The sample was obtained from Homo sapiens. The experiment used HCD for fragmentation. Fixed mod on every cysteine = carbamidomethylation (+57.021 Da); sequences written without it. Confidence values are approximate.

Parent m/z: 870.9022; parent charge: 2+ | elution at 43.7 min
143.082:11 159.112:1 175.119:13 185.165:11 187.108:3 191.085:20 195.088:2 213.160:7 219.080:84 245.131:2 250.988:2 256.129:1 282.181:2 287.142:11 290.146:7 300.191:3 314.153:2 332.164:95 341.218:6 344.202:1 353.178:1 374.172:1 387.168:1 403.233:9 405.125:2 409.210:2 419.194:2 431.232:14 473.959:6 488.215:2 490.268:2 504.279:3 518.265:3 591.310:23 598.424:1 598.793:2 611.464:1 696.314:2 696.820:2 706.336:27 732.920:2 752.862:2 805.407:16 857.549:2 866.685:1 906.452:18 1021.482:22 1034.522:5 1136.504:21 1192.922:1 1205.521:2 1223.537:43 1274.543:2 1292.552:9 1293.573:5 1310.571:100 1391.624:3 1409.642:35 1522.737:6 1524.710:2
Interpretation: SMIVSSDDTVDSTIDR
ID confidence: 0.99
Mods: none
Theoretical neutral mass: 1739.7884 Da
Share of listed intensity explained: 88%
Cleavages seen: 14 of 15
Protein match: Lariat debranching enzyme (DBR1, Q9UK59)
Organism: Homo sapiens
Neutral mass: 1739.790 Da
Stretches of unproven order: S1-M2
Fragment assignments: 159.112 -> internal VS-CO, 175.119 -> y1, 185.165 -> internal IV-CO, 187.108 -> internal VS, 191.085 -> a2, 213.160 -> internal IV, 219.080 -> b2, 245.131 -> internal MI, 282.181 -> internal IVS-H2O, 290.146 -> y2, 300.191 -> internal IVS, 314.153 -> b3-H2O, 332.164 -> b3, 344.202 -> internal MIV, 403.233 -> y3, 405.125 -> internal SSDD, 431.232 -> b4, 490.268 -> a5, 504.279 -> y4, 518.265 -> b5, 591.310 -> y5, 696.314 -> y13-H2O^2, 696.820 -> y13-H2O^2 M+1, 706.336 -> y6, 752.862 -> y14-H2O^2, 805.407 -> y7, 906.452 -> y8, 1021.482 -> y9, 1136.504 -> y10, 1205.521 -> y11-H2O, 1223.537 -> y11, 1292.552 -> y12-H2O, 1310.571 -> y12, 1391.624 -> y13-H2O, 1409.642 -> y13